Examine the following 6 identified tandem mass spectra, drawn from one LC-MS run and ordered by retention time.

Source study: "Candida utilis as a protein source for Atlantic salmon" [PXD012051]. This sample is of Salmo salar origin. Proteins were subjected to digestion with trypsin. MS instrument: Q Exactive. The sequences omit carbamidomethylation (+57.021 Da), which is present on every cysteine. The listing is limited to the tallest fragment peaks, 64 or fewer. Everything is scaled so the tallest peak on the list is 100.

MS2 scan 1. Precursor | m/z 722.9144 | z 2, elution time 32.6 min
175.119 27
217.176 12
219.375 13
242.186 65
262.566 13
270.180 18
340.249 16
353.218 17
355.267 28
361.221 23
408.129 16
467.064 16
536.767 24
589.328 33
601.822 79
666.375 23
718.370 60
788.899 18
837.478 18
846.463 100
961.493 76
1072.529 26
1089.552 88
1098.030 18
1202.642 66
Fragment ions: 175.119 = y1; 242.186 = b2; 355.267 = b3; 361.221 = y3; 536.767 = y9-NH3++; 589.328 = y5; 601.822 = y10++; 718.370 = y6; 837.478 = b7-H2O; 846.463 = y7; 961.493 = y8; 1072.529 = y9-NH3; 1089.552 = y9; 1202.642 = y10
Putative peptide: LKIQDKEVEVSR with an M+1 precursor
Certainty: 0.99
Runners-up: n/a

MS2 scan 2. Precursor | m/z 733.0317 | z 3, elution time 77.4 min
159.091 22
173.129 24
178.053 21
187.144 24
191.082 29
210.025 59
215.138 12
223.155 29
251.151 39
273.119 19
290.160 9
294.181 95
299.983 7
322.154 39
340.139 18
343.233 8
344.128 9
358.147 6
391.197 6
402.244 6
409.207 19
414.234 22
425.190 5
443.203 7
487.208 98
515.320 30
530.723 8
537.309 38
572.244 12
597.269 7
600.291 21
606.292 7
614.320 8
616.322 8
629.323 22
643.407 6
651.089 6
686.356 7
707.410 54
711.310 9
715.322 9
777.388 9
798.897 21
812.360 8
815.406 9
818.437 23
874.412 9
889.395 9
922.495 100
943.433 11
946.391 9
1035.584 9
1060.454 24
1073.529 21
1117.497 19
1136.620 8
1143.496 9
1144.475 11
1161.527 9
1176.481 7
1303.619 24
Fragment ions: 159.091 = immonium W; 187.144 = int TL-CO; 215.138 = int TL; 223.155 = int HL-CO; 251.151 = int HL; 273.119 = int GNT; 294.181 = y2; 322.154 = a2; 391.197 = y3-H2O; 409.207 = y3; 414.234 = int GIKD; 487.208 = b3; 530.723 = b9++; 537.309 = y4; 572.244 = b10-H2O++; 600.291 = b4; 707.410 = y6; 798.897 = y15++; 818.437 = y7-NH3; 889.395 = b7; 922.495 = y8; 943.433 = b17-NH3++; 946.391 = b8; 1035.584 = y9; 1060.454 = b9; 1136.620 = y10; 1143.496 = b10-H2O; 1144.475 = b10-NH3
Putative peptide: YWHLSSDGNTLSQGIKDFK with an M+1 precursor
Certainty: 0.99
Runners-up: n/a

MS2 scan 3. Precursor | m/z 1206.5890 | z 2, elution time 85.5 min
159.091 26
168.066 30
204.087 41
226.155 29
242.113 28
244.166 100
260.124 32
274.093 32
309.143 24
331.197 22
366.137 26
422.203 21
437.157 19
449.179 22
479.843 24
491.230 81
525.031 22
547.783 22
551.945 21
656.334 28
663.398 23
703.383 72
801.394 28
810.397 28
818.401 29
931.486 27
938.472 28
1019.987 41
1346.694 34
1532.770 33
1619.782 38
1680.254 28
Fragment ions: 159.091 = immonium W; 226.155 = y2-H2O; 242.113 = b3-H2O; 244.166 = y2; 260.124 = b3; 331.197 = y3; 491.230 = y4; 703.383 = y6; 801.394 = y7-NH3; 810.397 = y14++; 818.401 = y7; 931.486 = y8; 1019.987 = y18++; 1346.694 = y11; 1532.770 = y13; 1619.782 = y14
Putative peptide: TASITCSASGEWTKLDLVCSPK with an M+1 precursor
Certainty: 0.99
Runners-up: n/a

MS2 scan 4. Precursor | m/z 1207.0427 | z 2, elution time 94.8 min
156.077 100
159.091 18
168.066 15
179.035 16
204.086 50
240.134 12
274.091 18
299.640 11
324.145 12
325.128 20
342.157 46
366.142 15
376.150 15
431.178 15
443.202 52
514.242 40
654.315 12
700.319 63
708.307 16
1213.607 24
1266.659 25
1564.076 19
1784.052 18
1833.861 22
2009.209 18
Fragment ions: 156.077 = y1; 159.091 = immonium W; 324.145 = y2-H2O; 342.157 = y2; 376.150 = b3-H2O; 443.202 = y3; 514.242 = y4; 700.319 = y5; 708.307 = b6
Putative peptide: YTEKDAGESGYDNGIIWATWH
Certainty: 0.90
Runners-up: n/a

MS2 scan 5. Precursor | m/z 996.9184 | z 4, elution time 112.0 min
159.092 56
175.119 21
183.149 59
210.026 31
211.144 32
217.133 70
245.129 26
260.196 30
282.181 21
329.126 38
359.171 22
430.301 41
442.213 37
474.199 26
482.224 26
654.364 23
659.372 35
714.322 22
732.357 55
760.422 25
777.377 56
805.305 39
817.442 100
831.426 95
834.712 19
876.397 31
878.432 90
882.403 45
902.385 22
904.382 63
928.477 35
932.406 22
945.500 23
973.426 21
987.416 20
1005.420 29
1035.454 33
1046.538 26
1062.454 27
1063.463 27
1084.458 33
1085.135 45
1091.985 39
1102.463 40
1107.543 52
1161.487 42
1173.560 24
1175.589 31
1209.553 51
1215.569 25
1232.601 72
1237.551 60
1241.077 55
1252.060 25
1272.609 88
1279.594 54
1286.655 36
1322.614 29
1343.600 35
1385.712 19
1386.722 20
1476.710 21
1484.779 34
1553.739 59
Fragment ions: 159.092 = immonium W; 175.119 = y1; 878.432 = y6; 1035.454 = y26+++; 1084.458 = y27+++; 1091.985 = y17++; 1107.543 = y8; 1237.551 = y20++; 1279.594 = y10; 1322.614 = y22++
Putative peptide: GSDPFNDFDDDDGLGPHNFCRNPDGDTQPWCFIR with an M+1 precursor
Certainty: 0.85
Runners-up: n/a

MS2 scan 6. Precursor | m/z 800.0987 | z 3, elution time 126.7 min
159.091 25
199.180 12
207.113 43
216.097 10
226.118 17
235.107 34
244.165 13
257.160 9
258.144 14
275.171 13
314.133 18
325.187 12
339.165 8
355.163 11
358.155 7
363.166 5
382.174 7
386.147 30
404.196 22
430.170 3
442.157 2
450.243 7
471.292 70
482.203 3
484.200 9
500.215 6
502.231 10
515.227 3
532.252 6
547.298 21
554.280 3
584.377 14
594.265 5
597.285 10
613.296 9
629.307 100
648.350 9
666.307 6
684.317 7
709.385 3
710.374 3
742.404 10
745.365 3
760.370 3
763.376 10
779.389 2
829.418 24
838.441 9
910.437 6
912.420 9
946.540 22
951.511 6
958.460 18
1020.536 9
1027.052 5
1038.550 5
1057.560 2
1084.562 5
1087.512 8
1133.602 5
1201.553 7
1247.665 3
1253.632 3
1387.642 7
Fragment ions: 199.180 = a2; 257.160 = y2-H2O; 258.144 = y2-NH3; 275.171 = y2; 325.187 = int PVQ; 355.163 = int QPE; 363.166 = int FSQ; 471.292 = y4; 584.377 = y5; 597.285 = int PEQEL; 684.317 = int PEQELS; 709.385 = b6; 838.441 = b7; 946.540 = y8; 951.511 = b8; 1020.536 = b9-H2O; 1038.550 = b9; 1133.602 = b10-H2O; 1247.665 = y11
Putative peptide: LLQPEQELSLDSVFSQLPVQK
Certainty: 0.90
Runners-up: n/a